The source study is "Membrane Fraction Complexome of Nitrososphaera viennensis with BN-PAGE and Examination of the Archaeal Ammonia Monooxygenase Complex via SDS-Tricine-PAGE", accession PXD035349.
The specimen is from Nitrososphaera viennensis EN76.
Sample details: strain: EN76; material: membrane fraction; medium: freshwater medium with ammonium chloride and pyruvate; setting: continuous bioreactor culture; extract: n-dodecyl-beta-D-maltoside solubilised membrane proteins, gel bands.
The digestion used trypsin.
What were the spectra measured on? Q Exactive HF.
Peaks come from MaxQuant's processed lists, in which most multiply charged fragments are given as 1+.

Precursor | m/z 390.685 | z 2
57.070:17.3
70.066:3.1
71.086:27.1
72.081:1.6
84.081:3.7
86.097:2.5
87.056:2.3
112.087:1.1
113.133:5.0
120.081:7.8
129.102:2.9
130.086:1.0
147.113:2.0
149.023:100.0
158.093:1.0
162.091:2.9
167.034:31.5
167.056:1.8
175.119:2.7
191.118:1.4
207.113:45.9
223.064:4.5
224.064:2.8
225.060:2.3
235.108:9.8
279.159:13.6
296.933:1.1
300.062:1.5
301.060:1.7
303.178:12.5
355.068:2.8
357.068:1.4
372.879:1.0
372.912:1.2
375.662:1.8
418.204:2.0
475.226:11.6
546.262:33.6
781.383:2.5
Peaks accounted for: y1 +R 175.119, y3 +AG 303.178, y4 +D 418.204, y5 +G 475.226, y6 +A 546.262, b2 +SF 235.108, y1-NH3 158.093, a2 207.113, imm(R-NH3) 112.087, imm(F) 120.081
Candidate: SFAGDAGR
Probability correct: 99%
Alternatives: none close
Modifications: none
Formula: C32H49N11O12
Intensity explained: 34%
Cleavages seen: 5 of 7
Observed mass: 779.355 Da